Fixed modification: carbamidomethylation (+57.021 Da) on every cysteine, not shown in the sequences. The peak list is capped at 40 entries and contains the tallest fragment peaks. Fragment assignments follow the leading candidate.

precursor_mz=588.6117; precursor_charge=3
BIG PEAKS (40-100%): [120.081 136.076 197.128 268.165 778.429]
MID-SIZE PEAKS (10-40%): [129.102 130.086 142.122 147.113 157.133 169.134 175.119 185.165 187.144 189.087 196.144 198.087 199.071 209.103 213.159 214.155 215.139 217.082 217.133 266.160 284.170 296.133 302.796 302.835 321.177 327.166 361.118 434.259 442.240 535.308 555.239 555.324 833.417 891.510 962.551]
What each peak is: 147.113 is y_1+ +K, 199.071 is b_2+ +[Gln->pyro-Glu]-QS, 555.239 is b_5+ +IEN, 129.102 is y_1-H2O+, 130.086 is y_1-NH3+, 120.081 is immonium F
Candidate: [Gln->pyro-Glu]-QSIENPNEFFTQQAK (prob. 60%); or VIEAISNSDNMEQADK (prob. 5%)
The evidence is split between these peptides.
Measured neutral mass: 1762.813 Da
Probably co-isolated: ITALGSVTISSK/2 at m/z 588.85, with 215.139 is b_2+, 321.177 is y_3+, 434.259 is y_4+, 535.308 is y_5+, 778.429 is y_8+, 891.510 is y_9+, 962.551 is y_10+

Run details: Species listed for the study: Candida albicans and Proteus mirabilis HI4320. Experimental condition: strain: HI4320; medium: KBM cell culture medium; treatment: none (unconditioned medium); time: 5 h. Digest: trypsin. Acquisition instrument: Q Exactive HF.